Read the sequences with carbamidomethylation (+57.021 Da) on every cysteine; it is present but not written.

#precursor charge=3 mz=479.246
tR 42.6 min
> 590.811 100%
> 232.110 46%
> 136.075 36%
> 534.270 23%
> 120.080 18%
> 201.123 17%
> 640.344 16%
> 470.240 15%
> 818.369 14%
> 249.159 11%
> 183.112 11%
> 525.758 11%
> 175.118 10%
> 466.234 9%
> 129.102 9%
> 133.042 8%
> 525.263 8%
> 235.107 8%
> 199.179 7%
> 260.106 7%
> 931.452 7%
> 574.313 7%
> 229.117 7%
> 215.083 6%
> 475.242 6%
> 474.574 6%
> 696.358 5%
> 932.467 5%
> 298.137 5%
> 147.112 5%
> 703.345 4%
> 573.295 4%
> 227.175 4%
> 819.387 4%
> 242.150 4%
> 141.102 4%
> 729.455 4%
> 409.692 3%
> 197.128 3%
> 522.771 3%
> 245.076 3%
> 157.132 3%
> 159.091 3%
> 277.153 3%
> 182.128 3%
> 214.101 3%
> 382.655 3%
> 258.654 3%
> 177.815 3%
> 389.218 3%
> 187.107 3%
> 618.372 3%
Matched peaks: y1 +R = 175.12; y3 +YH = 475.24; y4 +V = 574.31; y5 +E = 703.35; y6 +D = 818.37; y6++ = 409.69; y7 +I = 931.45; y7++ = 466.23; y8++ +L = 522.77; b2 +EV = 229.12; a2 = 201.12; Imm-Y = 136.08
Ranked matches: {"EVYLIDEVYHR": 0.99}
Modified residues: none
Molecular formula: C66H98N16O20
Theoretical neutral mass: 1434.7143 Da
Intensity explained: 24%
Bond coverage: 8 of 10
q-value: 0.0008
Protein: Vacuolar protein sorting-associated protein 33A (vps-33.1, P34260)
Position in protein: 309-319
Neutral mass: 1434.716 Da
Order not fixed by the main ion series: E1-V2, Y9-H10

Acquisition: This sample is of Caenorhabditis elegans origin. Sample details: material: embryos; treatment: heat stress (26 °C); extract: GFP-Trap immunoprecipitation. Digestion was done with trypsin. Acquisition details: instrument Orbitrap Exploris 480, fragmentation HCD.